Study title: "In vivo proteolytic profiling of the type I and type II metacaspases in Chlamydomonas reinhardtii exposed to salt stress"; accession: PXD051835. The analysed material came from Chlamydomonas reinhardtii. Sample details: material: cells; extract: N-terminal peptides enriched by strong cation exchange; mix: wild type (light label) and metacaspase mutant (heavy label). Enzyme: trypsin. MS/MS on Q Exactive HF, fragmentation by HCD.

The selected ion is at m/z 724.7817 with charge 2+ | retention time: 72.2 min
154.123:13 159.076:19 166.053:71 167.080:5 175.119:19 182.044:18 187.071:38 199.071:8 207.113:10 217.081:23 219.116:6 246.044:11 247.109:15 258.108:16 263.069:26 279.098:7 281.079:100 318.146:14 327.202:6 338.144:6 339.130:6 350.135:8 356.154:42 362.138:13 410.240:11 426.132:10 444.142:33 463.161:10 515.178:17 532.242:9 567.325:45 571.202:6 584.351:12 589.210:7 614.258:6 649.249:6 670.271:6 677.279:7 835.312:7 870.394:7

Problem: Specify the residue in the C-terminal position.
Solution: Methionine, M.

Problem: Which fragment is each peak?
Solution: y1 +M(+15.99) (166.053); y2 +D (281.079); y3 +Y (444.142); y4 +A (515.178); b2 +GE (187.071); b3 +A (258.108); b6 +SED (589.210); b8 +VM(+15.99) (835.312); y2-64 (217.081); y2-18 (263.069); y3-18 (426.132); b6-18 (571.202); b7-18 (670.271); a2 (159.076); internal VM(+15.99)-28 (219.116); internal VM(+15.99) (247.109); internal YD (279.098); internal M(+15.99)VA (318.146); internal AYD (350.135); internal DVM(+15.99) (362.138)

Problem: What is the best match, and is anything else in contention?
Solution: GEASEDVM(+15.99)VAYDM(+15.99)
Match probability: 99%

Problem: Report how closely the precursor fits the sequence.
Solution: The expected m/z is 724.7814, making the error +0.4 ppm.

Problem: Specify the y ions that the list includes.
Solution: y1, y2, y3 and y4.